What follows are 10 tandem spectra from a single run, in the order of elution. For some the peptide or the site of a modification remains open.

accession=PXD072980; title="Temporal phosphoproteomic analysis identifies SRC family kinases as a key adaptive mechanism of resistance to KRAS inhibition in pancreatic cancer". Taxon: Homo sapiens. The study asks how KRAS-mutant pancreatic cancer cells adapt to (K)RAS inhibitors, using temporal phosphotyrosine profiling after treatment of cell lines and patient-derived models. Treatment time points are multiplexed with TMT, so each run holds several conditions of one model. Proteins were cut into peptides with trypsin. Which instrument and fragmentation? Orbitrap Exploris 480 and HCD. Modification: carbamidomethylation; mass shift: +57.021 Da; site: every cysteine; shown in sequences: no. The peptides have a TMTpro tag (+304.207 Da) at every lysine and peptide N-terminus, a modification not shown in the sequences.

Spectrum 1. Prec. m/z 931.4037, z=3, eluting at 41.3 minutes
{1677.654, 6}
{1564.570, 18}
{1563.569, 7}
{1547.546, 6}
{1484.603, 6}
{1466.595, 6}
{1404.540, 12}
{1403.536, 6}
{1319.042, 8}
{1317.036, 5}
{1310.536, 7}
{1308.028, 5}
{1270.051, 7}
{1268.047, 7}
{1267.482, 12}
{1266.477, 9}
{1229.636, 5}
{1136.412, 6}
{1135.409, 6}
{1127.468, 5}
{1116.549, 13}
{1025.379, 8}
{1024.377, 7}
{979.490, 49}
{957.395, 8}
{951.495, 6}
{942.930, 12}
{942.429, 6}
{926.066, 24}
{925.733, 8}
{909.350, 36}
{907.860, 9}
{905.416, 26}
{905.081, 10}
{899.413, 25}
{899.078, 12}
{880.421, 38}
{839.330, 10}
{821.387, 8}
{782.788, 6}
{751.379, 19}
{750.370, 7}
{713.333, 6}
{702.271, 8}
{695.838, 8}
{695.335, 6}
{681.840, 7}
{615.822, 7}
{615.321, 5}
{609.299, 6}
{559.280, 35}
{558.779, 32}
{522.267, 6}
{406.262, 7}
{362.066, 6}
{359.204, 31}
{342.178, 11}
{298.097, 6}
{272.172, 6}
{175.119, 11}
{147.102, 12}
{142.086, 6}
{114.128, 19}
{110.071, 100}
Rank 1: TTEDEVHICHNQDGY[Phospho]SYPSR
Probability correct: 0.98
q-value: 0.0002
Protein match: Low-density lipoprotein receptor (LDLR, P01130)
Location: 831-850
Species: Homo sapiens
Peak identities: immonium H = 110.071 | y1 = 175.119 | internal CH = 298.097 | y3-NH3 = 342.178 | y3 = 359.204 | b1 = 406.262 | y4 = 522.267 | b7++ = 558.779 | b7++ iso1 = 559.280 | y5 = 609.299 | b8++ = 615.321 | b8++ iso1 = 615.822 | b9++ = 695.335 | b9++ iso1 = 695.838 | y11++ = 702.271 | b4 = 751.379 | b5 = 880.421 | y7 = 909.350 | parent-NH3+++ = 925.733 | parent-NH3+++ iso1 = 926.066 | b13++ = 942.429 | b13++ iso1 = 942.930 | a6 = 951.495 | b6 = 979.490 | y8 = 1024.377 | y8 iso1 = 1025.379 | b7 = 1116.549 | y9-NH3 = 1135.409 | y9-NH3 iso1 = 1136.412 | b8 = 1229.636 | y10 = 1266.477 | y10 iso1 = 1267.482 | y11 = 1403.536 | y12 = 1563.569

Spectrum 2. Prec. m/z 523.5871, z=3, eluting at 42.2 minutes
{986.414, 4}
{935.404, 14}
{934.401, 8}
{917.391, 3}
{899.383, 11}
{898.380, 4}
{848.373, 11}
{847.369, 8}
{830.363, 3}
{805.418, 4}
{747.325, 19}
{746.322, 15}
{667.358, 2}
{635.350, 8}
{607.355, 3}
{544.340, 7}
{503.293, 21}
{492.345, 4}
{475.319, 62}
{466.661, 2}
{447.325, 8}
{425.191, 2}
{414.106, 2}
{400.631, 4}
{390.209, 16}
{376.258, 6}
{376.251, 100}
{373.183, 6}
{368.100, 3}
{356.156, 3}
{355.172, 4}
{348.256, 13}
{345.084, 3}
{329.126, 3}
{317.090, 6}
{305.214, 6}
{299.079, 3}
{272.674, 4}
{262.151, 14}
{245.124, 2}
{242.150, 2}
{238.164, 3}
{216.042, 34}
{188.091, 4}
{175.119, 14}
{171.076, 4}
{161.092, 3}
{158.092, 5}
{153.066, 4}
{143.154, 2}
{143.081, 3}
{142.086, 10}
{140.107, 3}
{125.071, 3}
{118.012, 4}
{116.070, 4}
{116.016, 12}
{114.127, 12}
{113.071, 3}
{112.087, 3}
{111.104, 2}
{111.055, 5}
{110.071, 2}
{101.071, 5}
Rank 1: AVCSTY[Phospho]LQSR
Probability correct: 0.99
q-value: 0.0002
Peak identities: immonium Q = 101.071 | immonium R-NH3 = 112.087 | y1-NH3 = 158.092 | y1 = 175.119 | immonium Y(ph) = 216.042 | internal LQ = 242.150 | y2-NH3 = 245.124 | y2 = 262.151 | tag ion = 305.214 | internal TY[Phospho]-CO = 317.090 | internal TY[Phospho] = 345.084 | a1 = 348.256 | y3-NH3 = 373.183 | b1 = 376.251 | y3 = 390.209 | a2 = 447.325 | b2 = 475.319 | y4 = 503.293 | a3 = 607.355 | b3 = 635.350 | y5 = 746.322 | b5-H2O = 805.418 | y6 = 847.369 | y7 = 934.401

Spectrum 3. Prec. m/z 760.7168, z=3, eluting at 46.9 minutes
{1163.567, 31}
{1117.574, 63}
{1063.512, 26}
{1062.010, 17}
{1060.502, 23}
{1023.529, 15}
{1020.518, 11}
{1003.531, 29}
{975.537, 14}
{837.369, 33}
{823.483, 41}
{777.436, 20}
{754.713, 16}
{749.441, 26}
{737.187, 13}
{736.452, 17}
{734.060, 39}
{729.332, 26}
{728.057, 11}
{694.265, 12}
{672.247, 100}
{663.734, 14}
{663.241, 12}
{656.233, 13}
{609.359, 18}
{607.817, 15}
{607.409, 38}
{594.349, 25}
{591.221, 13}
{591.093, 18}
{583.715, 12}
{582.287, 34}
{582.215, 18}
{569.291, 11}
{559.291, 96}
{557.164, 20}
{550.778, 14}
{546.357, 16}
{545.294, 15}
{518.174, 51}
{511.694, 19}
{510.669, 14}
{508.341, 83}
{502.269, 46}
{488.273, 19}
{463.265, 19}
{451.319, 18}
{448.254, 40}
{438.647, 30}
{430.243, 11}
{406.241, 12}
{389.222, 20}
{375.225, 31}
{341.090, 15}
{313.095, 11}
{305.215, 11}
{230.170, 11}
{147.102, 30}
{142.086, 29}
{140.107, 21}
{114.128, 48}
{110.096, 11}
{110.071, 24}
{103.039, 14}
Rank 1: RGQMPENPY[Phospho]SEVGK
Probability correct: 0.99
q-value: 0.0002
Protein match: SH3 and multiple ankyrin repeat domains protein 2 (SHANK2, Q9UPX8)
Location: 981-994
Species: Homo sapiens
Peak identities: tag ion = 305.215 | internal PY[Phospho]-CO = 313.095 | internal PY[Phospho] = 341.090 | b4++ = 389.222 | y1 = 451.319 | b6++ = 502.269 | y2 = 508.341 | b7-NH3++ = 550.778 | internal PY[Phospho]SE = 557.164 | b7++ = 559.291 | y7++ = 582.287 | y3 = 607.409 | b8++ = 607.817 | internal PY[Phospho]SEV = 656.233 | parent-H3PO4+++ = 728.057 | b9++ = 729.332 | y4 = 736.452 | a4 = 749.441 | parent-H2O+++ = 754.713 | b4 = 777.436 | y5 = 823.483 | b11++ = 837.369 | a6 = 975.537 | b6 = 1003.531 | b7 = 1117.574 | y7 = 1163.567

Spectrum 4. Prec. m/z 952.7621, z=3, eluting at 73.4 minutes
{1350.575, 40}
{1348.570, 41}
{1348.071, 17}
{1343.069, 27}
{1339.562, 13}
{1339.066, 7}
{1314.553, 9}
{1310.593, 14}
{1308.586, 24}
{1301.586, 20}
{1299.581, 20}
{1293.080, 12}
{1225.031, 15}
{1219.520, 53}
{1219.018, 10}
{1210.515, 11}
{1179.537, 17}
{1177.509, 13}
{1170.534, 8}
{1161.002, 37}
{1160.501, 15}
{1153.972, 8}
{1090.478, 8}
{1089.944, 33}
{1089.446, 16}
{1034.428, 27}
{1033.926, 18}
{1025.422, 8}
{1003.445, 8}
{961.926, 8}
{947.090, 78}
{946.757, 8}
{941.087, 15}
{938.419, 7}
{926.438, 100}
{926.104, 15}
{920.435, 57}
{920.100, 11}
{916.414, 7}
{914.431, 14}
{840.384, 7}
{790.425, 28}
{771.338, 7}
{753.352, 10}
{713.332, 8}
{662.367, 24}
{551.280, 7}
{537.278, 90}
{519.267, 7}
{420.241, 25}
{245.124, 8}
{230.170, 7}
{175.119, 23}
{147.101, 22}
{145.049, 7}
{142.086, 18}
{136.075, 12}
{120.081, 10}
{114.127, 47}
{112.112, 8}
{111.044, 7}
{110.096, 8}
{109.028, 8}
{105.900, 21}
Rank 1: DLEQPTY[Phospho]RYESSSYTDQFSR
Probability correct: 0.55
Next best: DLEQPTYRY[Phospho]ESSSYTDQFSR - 0.40
The doubt is over which residue is modified.
Protein match: Tight junction protein 1 (TJP1, Q07157)
Location: 1053-1072
Species: Homo sapiens
Peak identities for the first candidate: immonium F = 120.081 | immonium Y = 136.075 | y1 = 175.119 | y2-NH3 = 245.124 | b1 = 420.241 | y4-H2O = 519.267 | y4 = 537.278 | b3 = 662.367 | y6 = 753.352 | b4 = 790.425 | b10++ = 840.384 | y7 = 916.414 | parent-H3PO4+++ = 920.100 | parent-H2O+++ = 946.757 | parent-NH3+++ = 947.090 | b13-H2O++ = 961.926 | y8 = 1003.445 | y16-NH3++ = 1025.422 | y16++ = 1033.926 | y16++ iso1 = 1034.428 | y17-NH3++ = 1089.446 | y17-NH3++ iso1 = 1089.944 | y9 = 1090.478 | y18-NH3++ = 1153.972 | b16++ = 1160.501 | b16++ iso1 = 1161.002 | y10 = 1177.509 | y19-NH3++ = 1210.515 | y19++ = 1219.018

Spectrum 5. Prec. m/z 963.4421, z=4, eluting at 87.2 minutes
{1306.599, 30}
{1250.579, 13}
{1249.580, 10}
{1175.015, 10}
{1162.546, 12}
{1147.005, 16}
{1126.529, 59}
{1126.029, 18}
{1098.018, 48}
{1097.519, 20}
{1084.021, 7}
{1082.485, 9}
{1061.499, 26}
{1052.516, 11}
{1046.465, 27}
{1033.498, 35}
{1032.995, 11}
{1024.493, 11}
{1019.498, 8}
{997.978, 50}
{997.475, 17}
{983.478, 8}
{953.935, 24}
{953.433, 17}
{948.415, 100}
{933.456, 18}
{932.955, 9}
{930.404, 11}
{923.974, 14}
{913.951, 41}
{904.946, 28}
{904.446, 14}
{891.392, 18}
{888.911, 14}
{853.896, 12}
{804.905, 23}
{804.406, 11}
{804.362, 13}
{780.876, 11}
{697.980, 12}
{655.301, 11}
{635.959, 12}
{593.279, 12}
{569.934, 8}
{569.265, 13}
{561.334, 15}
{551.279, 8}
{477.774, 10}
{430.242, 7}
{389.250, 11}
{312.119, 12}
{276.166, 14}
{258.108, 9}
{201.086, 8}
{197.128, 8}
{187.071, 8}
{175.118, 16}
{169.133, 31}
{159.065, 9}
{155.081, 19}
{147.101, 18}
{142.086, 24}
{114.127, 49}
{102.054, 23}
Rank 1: S[Phospho]HSLSRPGPTEGDAEGEAEGPVGSTLGSY[Phospho]ATLTR
Probability correct: 0.50
Next best: SHS[Phospho]LSRPGPTEGDAEGEAEGPVGSTLGSY[Phospho]ATLTR - 0.40; SHSLS[Phospho]RPGPTEGDAEGEAEGPVGSTLGSY[Phospho]ATLTR - 0.10
The doubt is over which residue is modified.
Protein match: Caskin-2 (CASKIN2, Q8WXE0)
Location: 798-831
Species: Homo sapiens
Peak identities for the first candidate: immonium E = 102.054 | internal PG = 155.081 | internal PV-CO = 169.133 | y1 = 175.118 | internal EG = 187.071 | internal PV = 197.128 | internal AE = 201.086 | internal AEG = 258.108 | y2 = 276.166 | y3 = 389.250 | b6-H3PO4++ = 477.774 | y5 = 561.334 | b13+++ = 569.265 | b15+++ = 635.959 | b17+++ = 697.980 | y6 = 804.362 | b13-H3PO4++ = 804.406 | b14++ = 888.911 | y7 = 891.392 | b15-H3PO4++ = 904.446 | b15-H3PO4++ iso1 = 904.946 | y8-H2O = 930.404 | b16-H3PO4++ = 932.955 | b16-H3PO4++ iso1 = 933.456 | y8 = 948.415 | b15++ = 953.433 | b15++ iso1 = 953.935 | b17-H3PO4++ = 997.475 | b18-H3PO4++ = 1032.995 | b17++ = 1046.465 | b6 = 1052.516 | y9 = 1061.499 | b19-H3PO4++ = 1097.519 | b19-H3PO4++ iso1 = 1098.018 | b20-H3PO4++ = 1126.029 | y10 = 1162.546 | b20++ = 1175.015 | y11 = 1249.580 | y11 iso1 = 1250.579 | y12 = 1306.599

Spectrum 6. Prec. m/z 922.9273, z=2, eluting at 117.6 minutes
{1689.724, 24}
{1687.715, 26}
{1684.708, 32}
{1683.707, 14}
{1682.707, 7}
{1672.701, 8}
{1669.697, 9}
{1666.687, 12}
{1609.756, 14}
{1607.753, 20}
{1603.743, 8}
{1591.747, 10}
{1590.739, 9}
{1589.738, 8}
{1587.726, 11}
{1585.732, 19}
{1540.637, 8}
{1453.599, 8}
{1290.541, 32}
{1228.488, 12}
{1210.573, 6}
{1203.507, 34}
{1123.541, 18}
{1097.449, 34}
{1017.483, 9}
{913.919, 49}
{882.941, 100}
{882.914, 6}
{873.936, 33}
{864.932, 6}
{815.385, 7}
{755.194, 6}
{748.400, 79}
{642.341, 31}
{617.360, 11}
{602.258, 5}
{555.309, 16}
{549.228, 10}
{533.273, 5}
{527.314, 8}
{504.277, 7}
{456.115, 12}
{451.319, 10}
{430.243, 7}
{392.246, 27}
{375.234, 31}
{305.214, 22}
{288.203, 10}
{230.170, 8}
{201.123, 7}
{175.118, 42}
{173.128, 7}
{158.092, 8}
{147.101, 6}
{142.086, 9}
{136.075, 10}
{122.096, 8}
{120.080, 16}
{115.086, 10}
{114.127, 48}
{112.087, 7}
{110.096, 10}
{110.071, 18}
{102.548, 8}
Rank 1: SYSPY[Phospho]DMLESIR
Probability correct: 0.99
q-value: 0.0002
Peak identities: immonium R-NH3 = 112.087 | immonium Y = 136.075 | y1-NH3 = 158.092 | internal SI-CO = 173.128 | y1 = 175.118 | internal SI = 201.123 | y2 = 288.203 | tag ion = 305.214 | y3 = 375.234 | b1 = 392.246 | internal PY[Phospho]D = 456.115 | y4 = 504.277 | a2 = 527.314 | b2 = 555.309 | y9++ = 602.258 | y5 = 617.360 | b3 = 642.341 | y6 = 748.400 | parent-H3PO4++ = 873.936 | parent-H2O++ = 913.919 | b6 = 1097.449 | y9 = 1203.507 | b7 = 1228.488 | y10 = 1290.541 | y11 = 1453.599

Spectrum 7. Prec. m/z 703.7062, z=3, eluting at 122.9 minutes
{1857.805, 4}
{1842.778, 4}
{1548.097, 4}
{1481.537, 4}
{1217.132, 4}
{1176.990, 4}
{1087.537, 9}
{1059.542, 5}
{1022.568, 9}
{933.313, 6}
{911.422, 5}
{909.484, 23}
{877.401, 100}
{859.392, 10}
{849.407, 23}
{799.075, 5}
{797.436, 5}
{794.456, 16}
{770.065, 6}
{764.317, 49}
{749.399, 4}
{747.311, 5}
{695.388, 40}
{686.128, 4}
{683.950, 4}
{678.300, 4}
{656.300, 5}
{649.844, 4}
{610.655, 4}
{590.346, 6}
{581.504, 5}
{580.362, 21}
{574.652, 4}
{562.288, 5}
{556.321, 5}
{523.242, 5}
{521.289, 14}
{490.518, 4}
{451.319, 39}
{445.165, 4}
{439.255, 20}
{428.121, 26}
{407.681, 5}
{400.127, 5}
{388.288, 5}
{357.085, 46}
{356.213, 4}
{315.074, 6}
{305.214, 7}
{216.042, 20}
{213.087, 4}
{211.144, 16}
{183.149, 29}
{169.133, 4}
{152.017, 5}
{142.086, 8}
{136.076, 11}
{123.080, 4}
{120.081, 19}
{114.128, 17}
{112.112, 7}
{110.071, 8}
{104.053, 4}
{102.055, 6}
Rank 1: TDY[Phospho]IPLLDVDEK
Probability correct: 0.99
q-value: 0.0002
Protein match: Microtubule-associated protein 4 (MAP4, P27816)
Location: 45-56
Species: Homo sapiens
Peak identities: immonium E = 102.055 | immonium Y = 136.076 | internal IP-CO = 183.149 | internal IP = 211.144 | immonium Y(ph) = 216.042 | tag ion = 305.214 | internal PLLD = 439.255 | y1 = 451.319 | b2 = 521.289 | y2 = 580.362 | y3 = 695.388 | b3 = 764.317 | y4 = 794.456 | a4 = 849.407 | b4-H2O = 859.392 | b4 = 877.401 | y5 = 909.484 | y6 = 1022.568 | a6 = 1059.542 | b6 = 1087.537

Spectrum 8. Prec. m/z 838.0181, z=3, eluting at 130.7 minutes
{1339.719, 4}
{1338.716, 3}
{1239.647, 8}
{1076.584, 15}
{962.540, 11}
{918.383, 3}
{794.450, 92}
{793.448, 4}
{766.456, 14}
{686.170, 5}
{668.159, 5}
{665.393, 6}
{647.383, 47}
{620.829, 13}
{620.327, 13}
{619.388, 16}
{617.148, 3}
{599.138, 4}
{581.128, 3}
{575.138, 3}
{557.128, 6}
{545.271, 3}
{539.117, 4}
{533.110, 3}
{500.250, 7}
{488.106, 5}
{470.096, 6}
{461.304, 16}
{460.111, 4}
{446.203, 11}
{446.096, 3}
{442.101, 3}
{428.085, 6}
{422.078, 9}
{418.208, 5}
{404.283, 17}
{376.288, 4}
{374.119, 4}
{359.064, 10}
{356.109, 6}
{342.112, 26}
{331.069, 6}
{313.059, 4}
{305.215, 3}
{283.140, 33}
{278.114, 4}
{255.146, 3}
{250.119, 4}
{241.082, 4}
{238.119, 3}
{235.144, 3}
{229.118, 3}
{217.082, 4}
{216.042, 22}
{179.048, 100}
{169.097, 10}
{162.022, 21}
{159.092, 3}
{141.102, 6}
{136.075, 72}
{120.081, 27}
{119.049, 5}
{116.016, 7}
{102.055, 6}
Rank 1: VGWFPANYVEEDYSEY[Phospho]C
Probability correct: 0.65
Next best: VGWFPANYVEEDY[Phospho]SEYC - 0.20; VGWFPANYVEEDYS[Phospho]EYC - 0.10
The doubt is over which residue is modified.
Protein match: Proto-oncogene vav (VAV1, P15498)
Location: 829-845
Species: Homo sapiens
Peak identities for the first candidate: immonium E = 102.055 | immonium F = 120.081 | immonium Y = 136.075 | internal PA-CO = 141.102 | immonium W = 159.092 | internal PA = 169.097 | y1 = 179.048 | immonium Y(ph) = 216.042 | internal SE = 217.082 | internal VE = 229.118 | internal NY-CO = 250.119 | internal NY = 278.114 | internal PAN = 283.140 | tag ion = 305.215 | internal EED-H2O = 356.109 | internal EED = 374.119 | a1 = 376.288 | b1 = 404.283 | y2 = 422.078 | internal SEY[Phospho]-H2O = 442.101 | internal PANY = 446.203 | internal SEY[Phospho] = 460.111 | b2 = 461.304 | y3-H2O = 533.110 | internal PANYV = 545.271 | a3 = 619.388 | b3 = 647.383 | a4 = 766.456 | b4 = 794.450 | b6 = 962.540 | b7 = 1076.584 | b8 = 1239.647 | b9 = 1338.716 | b9 iso1 = 1339.719

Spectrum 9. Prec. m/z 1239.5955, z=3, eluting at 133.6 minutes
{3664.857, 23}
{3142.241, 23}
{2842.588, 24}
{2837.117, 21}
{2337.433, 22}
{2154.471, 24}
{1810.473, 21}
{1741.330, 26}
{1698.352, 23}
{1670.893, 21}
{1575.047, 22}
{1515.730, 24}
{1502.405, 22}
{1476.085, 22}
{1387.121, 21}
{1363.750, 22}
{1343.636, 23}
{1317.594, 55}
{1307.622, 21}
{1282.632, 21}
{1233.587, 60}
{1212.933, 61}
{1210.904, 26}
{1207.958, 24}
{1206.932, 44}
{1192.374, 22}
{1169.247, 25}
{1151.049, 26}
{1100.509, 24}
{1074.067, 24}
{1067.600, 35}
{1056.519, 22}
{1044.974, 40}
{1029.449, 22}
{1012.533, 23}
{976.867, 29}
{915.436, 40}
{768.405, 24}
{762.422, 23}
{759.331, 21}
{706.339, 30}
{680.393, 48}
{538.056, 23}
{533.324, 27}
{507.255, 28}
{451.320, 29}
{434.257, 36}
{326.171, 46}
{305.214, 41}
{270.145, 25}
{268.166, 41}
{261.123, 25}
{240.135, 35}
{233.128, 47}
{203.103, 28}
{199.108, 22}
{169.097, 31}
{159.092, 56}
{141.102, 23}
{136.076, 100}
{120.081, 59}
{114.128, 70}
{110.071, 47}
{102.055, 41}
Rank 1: EVFSSCSSEVVLSGDDEEYQRIY[Phospho]TTK
Probability correct: 0.65
Next best: EVFSSCSSEVVLSGDDEEY[Phospho]QRIYTTK - 0.25
The doubt is over which residue is modified.
Protein match: Neuroblast differentiation-associated protein AHNAK (AHNAK, Q09666)
Location: 103-128
Species: Homo sapiens
Peak identities for the first candidate: immonium E = 102.055 | immonium F = 120.081 | immonium Y = 136.076 | tag ion = 305.214 | b1 = 434.257 | y1 = 451.320 | b2 = 533.324 | b3 = 680.393 | y11++ = 915.436 | y14++ = 1044.974 | y16++ = 1151.049 | parent-H3PO4+++ = 1206.932 | parent-H2O+++ = 1233.587 | b9 = 1317.594 | y20-NH3++ = 1343.636 | b11 = 1515.730

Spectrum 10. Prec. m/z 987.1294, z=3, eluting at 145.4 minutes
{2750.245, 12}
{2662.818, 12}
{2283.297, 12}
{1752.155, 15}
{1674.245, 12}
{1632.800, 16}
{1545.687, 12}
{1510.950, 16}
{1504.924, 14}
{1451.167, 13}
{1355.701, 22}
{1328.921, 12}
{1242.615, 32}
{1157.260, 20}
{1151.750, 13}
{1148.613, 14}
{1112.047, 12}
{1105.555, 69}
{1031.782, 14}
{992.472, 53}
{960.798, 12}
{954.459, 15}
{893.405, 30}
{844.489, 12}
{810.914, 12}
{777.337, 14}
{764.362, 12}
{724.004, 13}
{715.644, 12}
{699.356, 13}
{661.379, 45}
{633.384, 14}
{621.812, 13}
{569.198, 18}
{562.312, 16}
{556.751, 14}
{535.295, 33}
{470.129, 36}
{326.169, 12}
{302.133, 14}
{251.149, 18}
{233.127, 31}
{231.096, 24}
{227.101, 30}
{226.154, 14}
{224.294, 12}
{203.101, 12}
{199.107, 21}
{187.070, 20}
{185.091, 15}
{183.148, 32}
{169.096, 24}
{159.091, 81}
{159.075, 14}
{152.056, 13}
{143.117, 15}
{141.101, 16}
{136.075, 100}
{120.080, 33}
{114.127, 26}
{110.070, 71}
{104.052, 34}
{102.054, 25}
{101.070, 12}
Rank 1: TSS[Phospho]VPEY[Phospho]VYNLHLVENDFVGGR
Probability correct: 0.45
Next best: TS[Phospho]SVPEY[Phospho]VYNLHLVENDFVGGR - 0.25; T[Phospho]SSVPEY[Phospho]VYNLHLVENDFVGGR - 0.20
The doubt is over which residue is modified.
Protein match: Plakophilin-2 (PKP2, Q99959)
Location: 80-101
Species: Homo sapiens
Peak identities for the first candidate: immonium E = 102.054 | immonium H = 110.070 | immonium F = 120.080 | immonium Y = 136.075 | internal VPE = 326.169 | internal PEY[Phospho] = 470.129 | y5 = 535.295 | b3-H3PO4 = 562.312 | internal VPEY[Phospho] = 569.198 | y11++ = 621.812 | b4-H3PO4 = 661.379 | y7 = 764.362 | y8 = 893.405 | parent-H3PO4+++ = 954.459 | y9 = 992.472 | y10 = 1105.555 | y11 = 1242.615 | y12 = 1355.701 | y14 = 1632.800